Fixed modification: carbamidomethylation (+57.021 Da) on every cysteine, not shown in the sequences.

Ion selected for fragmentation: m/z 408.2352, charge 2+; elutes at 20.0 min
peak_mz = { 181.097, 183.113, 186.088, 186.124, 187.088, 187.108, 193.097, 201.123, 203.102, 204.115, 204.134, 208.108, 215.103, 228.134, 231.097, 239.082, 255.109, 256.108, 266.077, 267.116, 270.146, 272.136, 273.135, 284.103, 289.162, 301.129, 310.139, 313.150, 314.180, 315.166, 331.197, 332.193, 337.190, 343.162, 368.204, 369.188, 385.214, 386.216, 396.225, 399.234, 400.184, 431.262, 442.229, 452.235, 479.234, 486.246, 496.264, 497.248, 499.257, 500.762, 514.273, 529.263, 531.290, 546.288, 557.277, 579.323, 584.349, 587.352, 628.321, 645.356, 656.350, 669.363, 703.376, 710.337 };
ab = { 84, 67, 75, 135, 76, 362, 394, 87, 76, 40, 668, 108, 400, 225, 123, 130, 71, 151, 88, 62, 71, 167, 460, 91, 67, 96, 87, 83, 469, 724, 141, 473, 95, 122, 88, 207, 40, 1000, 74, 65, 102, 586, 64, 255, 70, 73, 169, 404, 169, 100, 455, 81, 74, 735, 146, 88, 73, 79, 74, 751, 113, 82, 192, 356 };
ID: AVVDVQGK
Match probability: 99%
Competing matches: none in contention
Modified residues: none
Molecular formula: C35H62N10O12
Precursor error: +1.2 ppm
Bond coverage: 6 of 7
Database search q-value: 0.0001
Organism: Leishmania mexicana
Measured neutral mass: 814.456 Da
Marked peaks: 186.124 = y2-H2O; 187.108 = y2-NH3; 204.134 = y2; 314.180 = y6-H2O^2; 315.166 = y3-NH3; 332.193 = y3; 343.162 = DVQ internal; 399.234 = p-H2O^2; 400.184 = DVQG internal; 431.262 = y4; 442.229 = VDVQ internal; 529.263 = y5-NH3; 546.288 = y5; 645.356 = y6; 669.363 = b7

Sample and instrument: The sample was prepared from Leishmania mexicana MHOM/GT/2001/U1103. The study asks how loss of the axonemal protein CFAP44 changes the protein composition of the Leishmania mexicana flagellar axoneme. Flagellar skeletons were purified from CFAP44 knockout promastigotes and the parental Cas9 T7 line and compared by label-free quantitative proteomics. Proteolysis: trypsin. How were the spectra acquired? On Q Exactive, using HCD.